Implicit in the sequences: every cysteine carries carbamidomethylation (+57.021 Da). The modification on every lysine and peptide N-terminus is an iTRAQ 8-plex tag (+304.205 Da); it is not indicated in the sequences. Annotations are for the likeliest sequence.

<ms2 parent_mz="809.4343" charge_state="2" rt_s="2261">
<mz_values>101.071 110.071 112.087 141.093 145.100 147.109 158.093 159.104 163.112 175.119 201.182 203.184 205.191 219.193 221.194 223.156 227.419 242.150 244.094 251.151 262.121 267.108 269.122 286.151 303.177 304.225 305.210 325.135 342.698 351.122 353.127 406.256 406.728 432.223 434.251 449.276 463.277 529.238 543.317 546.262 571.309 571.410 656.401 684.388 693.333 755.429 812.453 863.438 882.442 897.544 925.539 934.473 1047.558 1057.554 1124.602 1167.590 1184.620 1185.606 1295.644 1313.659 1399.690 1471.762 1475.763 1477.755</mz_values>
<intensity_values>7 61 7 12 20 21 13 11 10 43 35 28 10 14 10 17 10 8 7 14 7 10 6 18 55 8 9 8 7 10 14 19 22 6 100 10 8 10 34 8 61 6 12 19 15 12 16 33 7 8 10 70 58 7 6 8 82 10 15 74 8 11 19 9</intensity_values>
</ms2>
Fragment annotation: 175.119 = y1+; 303.177 = y2+; 432.223 = y3+; 546.262 = y4+; 693.333 = y5+; 863.438 = y7+; 934.473 = y8+; 1047.558 = y9+; 1184.620 = y10+; 434.251 = b1+; 571.309 = b2+; 684.388 = b3+; 755.429 = b4+; 812.453 = b5+; 406.728 = b5++; 925.539 = b6+; 463.277 = b6++; 158.093 = y1-NH3+; 286.151 = y2-NH3+; 529.238 = y4-NH3+; 1167.590 = y10-NH3+; 406.256 = a1+; 543.317 = a2+; 656.401 = a3+; 897.544 = a6+; 223.156 = int HL-CO; 242.150 = int LAG; 244.094 = int NE; 251.151 = int HL; 262.121 = int FN; 101.071 = immonium Q; 110.071 = immonium H; 112.087 = immonium R-NH3; 305.210 = intact tag
Candidates:
1. EHLAGLFNEQR: very strong, 99%
Molecular formula: C64[13C]7H112N21[15N]O21
Monoisotopic mass: 1616.8578 Da
Precursor error: -2.3 ppm
Observed mass: 1616.854 Da
Order taken from the database: none

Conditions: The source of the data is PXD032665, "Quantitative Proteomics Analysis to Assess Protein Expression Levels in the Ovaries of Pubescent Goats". Sampled organism(s): Capra hircus. Protein cleavage by trypsin. Instrument for these spectra: Q Exactive HF.